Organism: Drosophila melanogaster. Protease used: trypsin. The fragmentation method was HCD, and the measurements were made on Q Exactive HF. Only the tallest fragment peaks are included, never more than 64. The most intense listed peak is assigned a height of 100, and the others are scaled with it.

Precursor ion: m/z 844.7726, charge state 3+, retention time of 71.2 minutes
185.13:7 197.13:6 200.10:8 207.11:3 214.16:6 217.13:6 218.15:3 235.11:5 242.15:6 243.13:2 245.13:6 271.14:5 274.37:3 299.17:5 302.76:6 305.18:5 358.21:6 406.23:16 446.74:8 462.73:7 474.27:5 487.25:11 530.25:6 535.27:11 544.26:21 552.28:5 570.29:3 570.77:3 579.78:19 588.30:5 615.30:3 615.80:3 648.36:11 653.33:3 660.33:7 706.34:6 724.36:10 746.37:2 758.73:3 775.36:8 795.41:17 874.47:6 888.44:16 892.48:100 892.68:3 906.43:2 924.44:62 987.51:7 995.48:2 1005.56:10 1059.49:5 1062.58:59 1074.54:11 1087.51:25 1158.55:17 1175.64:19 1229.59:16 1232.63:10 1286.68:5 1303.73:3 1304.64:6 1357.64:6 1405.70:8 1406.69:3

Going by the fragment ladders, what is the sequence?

The precursor ion at m/z 844.7726 carries charge 3+, so its neutral mass is 2531.296 Da.

The y-ion series, read from the C-terminus, with a start of 19.018 (water plus a proton):
y2 218.15: +199.13 = possibly A + K
y3 305.18: +87.03 = S
y4 406.23: +101.05 = T
y5 535.27: +129.04 = E
y6 648.36: +113.09 = L/I
y8 892.48: +244.12 = possibly F + P, or L/I + M
y9 1005.56: +113.08 = L/I
y10 1062.58: +57.02 = G
y12 1303.73: +241.15 = possibly L/I + Q
Subtracting the last y ion from MH+: 1228.57 = residues not identified by this step

b series | from N-terminus | start H+ (1.007):
b(n) 552.28: +551.27 = residues not identified by this step
b(n) 653.33: +101.05 = T
b(n) 724.36: +71.03 = A
b(n) 795.41: +71.05 = A
b(n) 924.44: +129.03 = E
b(n) 1087.51: +163.07 = Y
b(n) 1158.55: +71.04 = A
b(n) 1229.59: +71.04 = A
b(n) 1357.64: +128.05 = Q

Joining the ladders at b 1357.64 and y 1062.58: 113.09 = L/I

Reading, N- to C-terminus: <551.27>TAAEYAAQLGL<244.12>LETS<199.13> (unresolved stretches are given as masses). Leu and Ile weigh the same, so both are written L.

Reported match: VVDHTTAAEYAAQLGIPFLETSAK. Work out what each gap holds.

VVDHT accounts for the 551.27 gap (calc. 551.270).
PF accounts for the 244.12 gap (calc. 244.121).
AK accounts for the 199.13 gap (calc. 199.132).
The whole peptide comes to 2531.291 Da, against 2531.296 measured.

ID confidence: 0.99
Annotation: y2 (218.15) | y3 (305.18) | y4 (406.23) | y5 (535.27) | y6 (648.36) | y8 (892.48) | y8²⁺ (446.74) | y9 (1005.56) | y10 (1062.58) | y12 (1303.73) | b5 (552.28) | b6 (653.33) | b7 (724.36) | b8 (795.41) | b9 (924.44) | b9²⁺ (462.73) | b10 (1087.51) | b10²⁺ (544.26) | b11 (1158.55) | b11²⁺ (579.78) | b12 (1229.59) | b12²⁺ (615.30) | b13 (1357.64) | y8-H2O (874.47) | b7-H2O (706.34) | b9-H2O (906.43) | b11-H2O²⁺ (570.77) | internal AQ (200.10) | internal YA-CO (207.11) | internal QL-CO (214.16) | internal PF-CO (217.13) | internal YA (235.11) | internal QL (242.15) | internal LE (243.13) | internal PF (245.13) | internal AAQ (271.14) | internal QLG (299.17) | internal IPF (358.21) | internal PFLE (487.25)